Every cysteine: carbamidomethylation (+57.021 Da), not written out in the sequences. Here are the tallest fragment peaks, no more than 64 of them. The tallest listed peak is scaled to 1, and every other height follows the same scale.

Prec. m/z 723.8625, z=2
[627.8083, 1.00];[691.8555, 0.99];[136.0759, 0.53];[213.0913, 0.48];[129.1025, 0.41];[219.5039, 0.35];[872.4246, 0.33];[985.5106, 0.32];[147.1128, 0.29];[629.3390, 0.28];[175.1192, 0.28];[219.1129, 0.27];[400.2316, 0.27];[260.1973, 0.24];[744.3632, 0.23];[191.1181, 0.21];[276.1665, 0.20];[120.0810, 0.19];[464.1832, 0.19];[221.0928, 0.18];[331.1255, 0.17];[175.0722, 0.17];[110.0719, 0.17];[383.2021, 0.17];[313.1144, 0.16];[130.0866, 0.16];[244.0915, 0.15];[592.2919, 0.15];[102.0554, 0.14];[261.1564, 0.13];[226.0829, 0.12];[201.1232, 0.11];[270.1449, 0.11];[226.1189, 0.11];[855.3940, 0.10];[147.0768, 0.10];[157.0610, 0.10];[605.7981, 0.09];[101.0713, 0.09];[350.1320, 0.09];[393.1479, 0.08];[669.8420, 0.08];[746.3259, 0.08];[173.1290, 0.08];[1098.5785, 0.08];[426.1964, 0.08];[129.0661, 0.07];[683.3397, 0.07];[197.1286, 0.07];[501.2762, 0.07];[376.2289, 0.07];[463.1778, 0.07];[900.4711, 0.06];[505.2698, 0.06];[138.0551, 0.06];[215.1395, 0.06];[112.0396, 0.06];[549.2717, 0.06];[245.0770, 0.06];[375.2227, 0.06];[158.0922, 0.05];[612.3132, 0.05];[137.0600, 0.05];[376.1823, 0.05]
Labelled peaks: 101.07 imm. Q, 147.08 a2, 157.06 b2-H2O, 158.09 y1-NH3, 175.07 b2, 175.12 y1, 244.09 b3-H2O, 331.13 b4-H2O, 383.20 y3-NH3, 400.23 y3, 501.28 y4, 612.31 y5-NH3, 629.34 y5, 744.36 y6, 855.39 y7-NH3, 872.42 y7, 985.51 y8
Ranked matches:
1. SSSSLLQDQTPQR [very high, 99%]
PTMs: none
Theoretical neutral mass: 1445.7110 Da
Precursor error: -0.4 ppm
Matched intensity: 26%
Backbone bonds with an ion: 8 of 12
From protein: Meiotic sister-chromatid recombination protein 3 (MSC3, Q05812)
Residues: 657-669
Species: Saccharomyces cerevisiae
Neutral mass: 1445.710 Da

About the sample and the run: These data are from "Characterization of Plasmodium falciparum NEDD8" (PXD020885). The biological material was derived from Saccharomyces cerevisiae. enzyme=trypsin. Mass spectrometer: Q Exactive HF. Fragmentation method: HCD.